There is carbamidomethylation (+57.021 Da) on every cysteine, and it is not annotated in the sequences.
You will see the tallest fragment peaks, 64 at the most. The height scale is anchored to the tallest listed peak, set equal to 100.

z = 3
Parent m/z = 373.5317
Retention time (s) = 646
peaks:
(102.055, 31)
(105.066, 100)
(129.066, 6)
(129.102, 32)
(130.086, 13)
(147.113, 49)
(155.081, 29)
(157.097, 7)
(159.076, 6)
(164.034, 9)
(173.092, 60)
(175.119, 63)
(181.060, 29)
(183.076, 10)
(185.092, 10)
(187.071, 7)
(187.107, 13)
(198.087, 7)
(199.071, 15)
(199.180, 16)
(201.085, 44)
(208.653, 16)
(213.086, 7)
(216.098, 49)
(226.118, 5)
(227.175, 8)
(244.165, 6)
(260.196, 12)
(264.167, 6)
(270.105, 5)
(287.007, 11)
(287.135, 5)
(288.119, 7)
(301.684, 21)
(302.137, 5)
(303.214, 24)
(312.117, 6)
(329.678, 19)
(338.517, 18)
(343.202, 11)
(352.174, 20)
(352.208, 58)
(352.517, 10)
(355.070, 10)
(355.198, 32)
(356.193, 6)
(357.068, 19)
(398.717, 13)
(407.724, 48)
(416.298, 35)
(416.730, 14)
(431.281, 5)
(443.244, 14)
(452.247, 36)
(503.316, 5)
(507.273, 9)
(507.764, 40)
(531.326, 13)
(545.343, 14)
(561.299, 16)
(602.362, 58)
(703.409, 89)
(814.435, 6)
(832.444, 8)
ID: QASETDARLK (90%); else QSAETDARLK (10%)
These differ by one swap of neighbours.
Mods: none
Error: +0.5 ppm
Intensity explained: 38%
Backbone bonds with an ion: 6 of 9
Neutral mass: 1117.573 Da
Termini: one end was not made by the enzyme
Order taken from the database: Q1-S3, D6-A7
Matched peaks for the leading candidate: 102.055 imm E | 129.102 y1-H2O | 130.086 y1-NH3 | 147.113 y1 | 183.076 b2-NH3 | 208.653 y3²⁺ | 260.196 y2 | 270.105 b3-NH3 | 287.135 b3 | 288.119 int ASE | 301.684 y5²⁺ | 343.202 y6-H2O²⁺ | 352.208 y6²⁺ | 407.724 y7-H2O²⁺ | 416.298 y3 | 416.730 y7²⁺ | 602.362 y5 | 703.409 y6 | 814.435 y7-H2O | 832.444 y7

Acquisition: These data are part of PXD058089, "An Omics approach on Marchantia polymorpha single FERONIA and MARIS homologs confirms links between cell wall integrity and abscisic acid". Organism: Marchantia polymorpha. Conditions of this sample: run type: fraction series; material: thallus with rhizoids; pooled conditions: Tak-1, Tak-2, Mpfer-1, Mpmri-1; extract: strong cation exchange fractionation; fraction: SCX fraction 6. Enzyme used for proteolysis: trypsin. Instrument: Q Exactive Plus, HCD.